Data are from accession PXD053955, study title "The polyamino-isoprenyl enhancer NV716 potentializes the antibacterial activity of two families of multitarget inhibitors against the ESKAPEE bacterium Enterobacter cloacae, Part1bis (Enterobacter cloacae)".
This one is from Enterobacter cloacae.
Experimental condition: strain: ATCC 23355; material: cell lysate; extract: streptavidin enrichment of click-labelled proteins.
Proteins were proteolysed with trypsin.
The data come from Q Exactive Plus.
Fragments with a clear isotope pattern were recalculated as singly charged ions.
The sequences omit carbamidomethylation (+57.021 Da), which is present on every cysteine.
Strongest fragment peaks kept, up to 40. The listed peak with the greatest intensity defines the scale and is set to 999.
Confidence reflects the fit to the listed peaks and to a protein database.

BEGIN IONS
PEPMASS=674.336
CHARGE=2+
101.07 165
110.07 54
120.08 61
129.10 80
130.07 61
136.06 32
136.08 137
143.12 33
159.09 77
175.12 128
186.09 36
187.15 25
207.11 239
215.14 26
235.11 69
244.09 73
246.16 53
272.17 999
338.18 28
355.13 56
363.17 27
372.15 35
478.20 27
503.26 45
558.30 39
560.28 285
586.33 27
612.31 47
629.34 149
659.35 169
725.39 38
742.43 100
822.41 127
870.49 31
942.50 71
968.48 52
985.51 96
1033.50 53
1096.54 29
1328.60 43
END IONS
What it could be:
- SFQDQLAK(carb)DPR (fairly high, 90%)
Mods: carbamylation on K8
Calculated mass: 1346.6579 Da
Intensity explained: 61%
Bond coverage: 8 of 10
Residues the ladder does not order: S1-F2, K8-D9
Fragment annotation:
- immonium Q, 101.07
- immonium F, 120.08
- y1, 175.12
- a2, 207.11
- b2, 235.11
- internal QD, 244.09
- y2, 272.17
- b3, 363.17
- internal QDQ, 372.15
- b4, 478.20
- y4, 558.30
- y5-NH3, 612.31
- y5, 629.34
- y6-NH3, 725.39
- y6, 742.43
- y7, 870.49
- y8-NH3, 968.48
- y8, 985.51
- y9-NH3, 1096.54